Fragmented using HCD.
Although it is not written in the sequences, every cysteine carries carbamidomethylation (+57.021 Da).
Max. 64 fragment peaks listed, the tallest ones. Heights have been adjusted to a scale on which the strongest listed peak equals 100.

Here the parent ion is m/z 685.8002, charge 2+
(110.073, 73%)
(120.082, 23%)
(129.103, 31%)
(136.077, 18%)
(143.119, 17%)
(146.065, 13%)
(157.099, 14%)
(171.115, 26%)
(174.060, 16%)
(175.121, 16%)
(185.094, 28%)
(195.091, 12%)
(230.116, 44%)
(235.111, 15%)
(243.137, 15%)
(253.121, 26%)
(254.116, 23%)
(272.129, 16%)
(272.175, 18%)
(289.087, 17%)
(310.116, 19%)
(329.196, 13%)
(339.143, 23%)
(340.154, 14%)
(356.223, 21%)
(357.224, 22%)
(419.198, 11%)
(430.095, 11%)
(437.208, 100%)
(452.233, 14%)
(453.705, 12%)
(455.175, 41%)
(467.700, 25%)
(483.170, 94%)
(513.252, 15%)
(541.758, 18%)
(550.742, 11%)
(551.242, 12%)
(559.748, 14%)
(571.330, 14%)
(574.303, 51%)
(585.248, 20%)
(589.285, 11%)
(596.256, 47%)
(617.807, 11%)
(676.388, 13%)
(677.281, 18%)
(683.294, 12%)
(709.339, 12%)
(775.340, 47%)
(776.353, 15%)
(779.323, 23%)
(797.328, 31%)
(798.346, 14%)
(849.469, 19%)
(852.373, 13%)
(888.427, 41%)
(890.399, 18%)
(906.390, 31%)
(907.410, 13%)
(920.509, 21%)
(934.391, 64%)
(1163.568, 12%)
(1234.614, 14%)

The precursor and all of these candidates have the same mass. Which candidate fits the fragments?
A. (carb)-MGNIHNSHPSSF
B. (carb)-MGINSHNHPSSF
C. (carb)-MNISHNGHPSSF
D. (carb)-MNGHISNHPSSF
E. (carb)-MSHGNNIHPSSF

It's D: (carb)-MNGHISNHPSSF.

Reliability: 0.90
Annotation: 253.12 -> y2+, 340.15 -> y3+, 437.21 -> y4+, 775.34 -> y7+, 888.43 -> y8+, 513.25 -> y9++, 541.76 -> y10++, 483.17 -> b4+, 596.26 -> b5+, 683.29 -> b6+, 797.33 -> b7+, 934.39 -> b8+, 467.70 -> b8++, 559.75 -> b10++, 235.11 -> y2-H2O+, 419.20 -> y4-H2O+, 779.32 -> b7-H2O+, 550.74 -> b10-H2O++, 677.28 -> precursor-NH3++, 157.10 -> PS-CO internal, 185.09 -> PS internal, 339.14 -> SNH internal, 110.07 -> imm H, 120.08 -> imm F, 551.24 -> b10-H2O++ 13C